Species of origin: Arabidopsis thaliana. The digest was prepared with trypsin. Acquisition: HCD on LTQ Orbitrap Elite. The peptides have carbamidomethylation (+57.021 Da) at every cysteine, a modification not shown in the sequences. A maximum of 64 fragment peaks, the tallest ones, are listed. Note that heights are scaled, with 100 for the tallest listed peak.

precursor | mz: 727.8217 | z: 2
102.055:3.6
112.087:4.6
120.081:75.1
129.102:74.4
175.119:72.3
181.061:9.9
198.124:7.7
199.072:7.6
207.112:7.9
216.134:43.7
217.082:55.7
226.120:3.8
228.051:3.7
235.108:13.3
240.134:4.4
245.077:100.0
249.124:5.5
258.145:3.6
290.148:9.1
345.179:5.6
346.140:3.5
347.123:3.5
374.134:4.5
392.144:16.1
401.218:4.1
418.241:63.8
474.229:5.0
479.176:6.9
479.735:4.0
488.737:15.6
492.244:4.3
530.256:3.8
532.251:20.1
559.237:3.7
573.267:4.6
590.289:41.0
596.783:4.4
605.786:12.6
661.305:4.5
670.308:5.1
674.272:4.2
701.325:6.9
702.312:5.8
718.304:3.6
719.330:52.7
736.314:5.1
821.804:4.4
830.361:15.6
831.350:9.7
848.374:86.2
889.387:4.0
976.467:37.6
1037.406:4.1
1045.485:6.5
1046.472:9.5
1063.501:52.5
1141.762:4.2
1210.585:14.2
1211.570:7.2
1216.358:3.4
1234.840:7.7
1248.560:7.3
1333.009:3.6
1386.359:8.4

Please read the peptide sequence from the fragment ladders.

Neutral precursor mass: 1453.629 Da, from m/z 727.8217 at charge 2+.

Reading the y ions from the C-terminus, with water plus a proton (19.018) as the start:
y1 175.119: +156.101 = R
y2 290.148: +115.029 = D
y3 418.241: +128.093 = K
y5 590.289: +172.048 = maybe D + G; order not shown
y6 719.330: +129.041 = E
y7 848.374: +129.044 = E
y8 976.467: +128.093 = K
y9 1063.501: +87.034 = S
Difference between MH+ and the last y ion: 391.14 = residues left unassigned

In the b series, reading runs from the N-terminus and begins at a proton (1.007):
b2 245.077: +244.070 = maybe D + E, or M(+15.99) + P; order not shown
b3 392.144: +147.067 = F
b4 479.176: +87.032 = S
b6 736.314: +257.138 = maybe E + K, or R + T; order not shown
b(n) 1037.406: +301.092 = maybe D + W; order not shown
Interval from the last b ion to the full peptide (MH+ less H2O): 399.22 = residues left unassigned

Putting the steps together: <gap 244.070>FSKEE<gap 172.048>KDR. This is not a full sequence.

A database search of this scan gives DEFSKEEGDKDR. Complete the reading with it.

DE accounts for the 244.070 gap (calc. 244.070).
GD accounts for the 172.048 gap (calc. 172.048).
Its calculated mass is 1453.632 Da, and the precursor gives 1453.629.

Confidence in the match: 0.99
Peak assignments: 175.119 [y(1)], 290.148 [y(2)], 418.241 [y(3)], 590.289 [y(5)], 719.330 [y(6)], 848.374 [y(7)], 976.467 [y(8)], 488.737 [y(8)++], 1063.501 [y(9)], 532.251 [y(9)++], 605.786 [y(10)++], 670.308 [y(11)++], 245.077 [b(2)], 392.144 [b(3)], 479.176 [b(4)], 736.314 [b(6)], 1037.406 [b(9)], 401.218 [y(3)-NH3], 573.267 [y(5)-NH3], 701.325 [y(6)-H2O], 702.312 [y(6)-NH3], 830.361 [y(7)-H2O], 831.350 [y(7)-NH3], 479.735 [y(8)-H2O++], 1045.485 [y(9)-H2O], 1046.472 [y(9)-NH3], 596.783 [y(10)-H2O++], 661.305 [y(11)-H2O++], 374.134 [b(3)-H2O], 718.304 [b(6)-H2O], 217.082 [a(2)], 198.124 [SK-H2O internal], 207.112 [FS-CO internal], 216.134 [SK internal], 235.108 [FS internal], 240.134 [KE-H2O internal], 258.145 [KE internal], 345.179 [SKE internal], 492.244 [EFSK internal], 102.055 [immonium E], 112.087 [immonium R-NH3], 120.081 [immonium F]